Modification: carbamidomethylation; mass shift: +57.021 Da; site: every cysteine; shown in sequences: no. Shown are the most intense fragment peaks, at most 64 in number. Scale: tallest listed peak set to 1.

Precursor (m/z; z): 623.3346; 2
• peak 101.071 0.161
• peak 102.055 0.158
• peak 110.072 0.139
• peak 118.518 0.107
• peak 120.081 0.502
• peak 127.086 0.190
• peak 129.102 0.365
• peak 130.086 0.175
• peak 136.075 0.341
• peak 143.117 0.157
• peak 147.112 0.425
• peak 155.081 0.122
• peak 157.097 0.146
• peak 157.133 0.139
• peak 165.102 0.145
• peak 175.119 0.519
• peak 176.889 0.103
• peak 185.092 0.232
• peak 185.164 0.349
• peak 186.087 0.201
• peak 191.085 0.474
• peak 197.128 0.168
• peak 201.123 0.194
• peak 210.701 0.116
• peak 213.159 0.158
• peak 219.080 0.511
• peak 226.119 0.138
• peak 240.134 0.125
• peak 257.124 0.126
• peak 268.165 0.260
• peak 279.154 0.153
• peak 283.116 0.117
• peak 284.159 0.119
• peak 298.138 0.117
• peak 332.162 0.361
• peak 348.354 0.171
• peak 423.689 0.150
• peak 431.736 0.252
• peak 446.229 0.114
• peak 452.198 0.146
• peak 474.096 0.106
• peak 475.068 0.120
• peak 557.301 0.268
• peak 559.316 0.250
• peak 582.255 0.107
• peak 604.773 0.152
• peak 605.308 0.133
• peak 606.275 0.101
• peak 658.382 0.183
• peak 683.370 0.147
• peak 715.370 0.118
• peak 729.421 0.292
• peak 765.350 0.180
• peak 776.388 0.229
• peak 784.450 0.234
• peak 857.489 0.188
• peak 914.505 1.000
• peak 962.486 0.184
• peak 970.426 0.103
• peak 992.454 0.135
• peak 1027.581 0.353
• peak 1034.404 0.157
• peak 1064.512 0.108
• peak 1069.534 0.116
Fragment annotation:
mz,ion
175.119,y1+
446.229,y4+
559.316,y5+
658.382,y6+
729.421,y7+
857.489,y8+
914.505,y9+
1027.581,y10+
219.080,b2+
332.162,b3+
155.081,b2-CH4SO+
268.165,b3-CH4SO+
191.085,a2+
257.124,int(GQA)
101.071,imm Q
102.055,imm E
Peptide call: M[+15.9949]ALGQAVLAAER
How sure: high, 99%
Other candidates: none
Monoisotopic mass: 1244.6547 Da
Bond coverage: 8 of 11
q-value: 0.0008
Precursor neutral mass: 1244.655 Da
Residues the ladder does not order: M1-A2, A9-E11

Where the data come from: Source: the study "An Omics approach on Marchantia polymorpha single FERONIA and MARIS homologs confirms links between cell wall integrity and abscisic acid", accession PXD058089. The sample derives from Marchantia polymorpha. Sample conditions: run type: fraction series; material: thallus with rhizoids; pooled conditions: Tak-1, Tak-2, Mpfer-1, Mpmri-1; extract: strong cation exchange fractionation; fraction: SCX fraction 6. Digested with trypsin. Data were collected with HCD fragmentation on Q Exactive Plus.